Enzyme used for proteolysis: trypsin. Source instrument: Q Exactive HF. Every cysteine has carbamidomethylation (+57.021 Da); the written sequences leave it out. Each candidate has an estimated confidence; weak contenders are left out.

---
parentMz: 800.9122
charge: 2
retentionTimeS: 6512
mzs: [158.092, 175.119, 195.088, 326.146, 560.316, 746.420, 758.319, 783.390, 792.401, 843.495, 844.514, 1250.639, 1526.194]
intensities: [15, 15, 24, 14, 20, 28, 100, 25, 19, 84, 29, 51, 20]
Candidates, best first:
  GHRYEDVLASINAR [90%]
Chemical formula: C68H109N23O22; Monoisotopic mass: 1599.8118 Da; Precursor mass error: -1.2 ppm; Explained intensity: 74%; Bonds covered: 5 of 13; Precursor neutral mass: 1599.810 Da; Order not fixed by the main ion series: G1-H2, Y4-D6, V7-A9, S10-A13
What each peak is:
y1: 175.119
y5: 560.316
y8: 843.495
y11: 1250.639
b2: 195.088
b6: 758.319
y1-NH3: 158.092
precursor-NH3^2+: 792.401